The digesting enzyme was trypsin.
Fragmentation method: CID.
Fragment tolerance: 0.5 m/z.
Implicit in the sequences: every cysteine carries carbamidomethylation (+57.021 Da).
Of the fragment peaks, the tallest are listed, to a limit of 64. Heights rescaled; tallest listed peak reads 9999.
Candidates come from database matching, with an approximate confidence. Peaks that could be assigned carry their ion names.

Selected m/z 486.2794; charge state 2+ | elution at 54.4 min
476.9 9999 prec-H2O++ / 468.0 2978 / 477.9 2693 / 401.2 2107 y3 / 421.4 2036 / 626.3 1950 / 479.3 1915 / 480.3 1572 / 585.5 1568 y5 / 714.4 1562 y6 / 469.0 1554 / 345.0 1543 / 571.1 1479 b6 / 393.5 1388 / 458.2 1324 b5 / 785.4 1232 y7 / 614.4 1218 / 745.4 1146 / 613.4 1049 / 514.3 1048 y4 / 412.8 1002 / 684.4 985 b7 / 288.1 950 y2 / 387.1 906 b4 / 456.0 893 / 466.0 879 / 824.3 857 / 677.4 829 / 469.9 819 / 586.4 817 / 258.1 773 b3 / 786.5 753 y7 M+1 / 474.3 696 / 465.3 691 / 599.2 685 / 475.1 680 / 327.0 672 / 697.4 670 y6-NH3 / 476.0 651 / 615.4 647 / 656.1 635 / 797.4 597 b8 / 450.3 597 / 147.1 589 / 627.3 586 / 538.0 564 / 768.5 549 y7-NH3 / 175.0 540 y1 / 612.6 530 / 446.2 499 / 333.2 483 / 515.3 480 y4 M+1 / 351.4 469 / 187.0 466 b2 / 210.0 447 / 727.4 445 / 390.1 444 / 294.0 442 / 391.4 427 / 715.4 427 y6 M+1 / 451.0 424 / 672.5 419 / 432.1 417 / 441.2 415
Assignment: DAAEALLLR
Confidence: 0.99
Mods: none | Theoretical neutral mass: 970.5447 Da | Precursor mass error: -0.5 ppm | Intensity explained: 41% | Cleavages seen: 7 of 8 | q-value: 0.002 | Precursor neutral mass: 970.544 Da